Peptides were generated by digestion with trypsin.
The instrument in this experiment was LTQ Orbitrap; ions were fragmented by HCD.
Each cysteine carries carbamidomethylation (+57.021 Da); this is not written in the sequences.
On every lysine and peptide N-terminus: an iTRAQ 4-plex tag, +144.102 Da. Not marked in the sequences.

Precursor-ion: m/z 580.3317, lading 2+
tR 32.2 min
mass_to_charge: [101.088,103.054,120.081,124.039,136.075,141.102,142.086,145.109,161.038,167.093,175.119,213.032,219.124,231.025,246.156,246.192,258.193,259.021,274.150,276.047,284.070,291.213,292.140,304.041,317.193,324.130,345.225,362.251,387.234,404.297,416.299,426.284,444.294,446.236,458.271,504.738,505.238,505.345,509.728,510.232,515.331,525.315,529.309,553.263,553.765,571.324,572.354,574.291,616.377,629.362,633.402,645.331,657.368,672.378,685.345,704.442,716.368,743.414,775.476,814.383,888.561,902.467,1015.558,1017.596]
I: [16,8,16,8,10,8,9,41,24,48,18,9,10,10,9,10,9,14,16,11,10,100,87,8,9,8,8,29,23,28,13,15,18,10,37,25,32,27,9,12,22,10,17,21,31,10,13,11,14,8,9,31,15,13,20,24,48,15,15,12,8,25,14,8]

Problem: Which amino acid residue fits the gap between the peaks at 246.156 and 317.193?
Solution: Observed difference: 71.037. Matching residue: alanine (A). Residue mass: 71.037.

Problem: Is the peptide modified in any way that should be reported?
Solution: No modifications to list.

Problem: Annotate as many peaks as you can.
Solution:
175.119  y1 +R
246.156  y2 +A
317.193  y3 +A
446.236  y4 +E
574.291  y5 +Q
645.331  y6 +A
716.368  y7 +A
902.467  y9 +SV
258.193  b1 +L
345.225  b2 +S
444.294  b3 +V
515.331  b4 +A
426.284  b3-H2O
416.299  a3
571.324  precursor-H2O^2
145.109  intact tag

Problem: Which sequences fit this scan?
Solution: LSVAAQEAAR
Estimated confidence: confident, 99%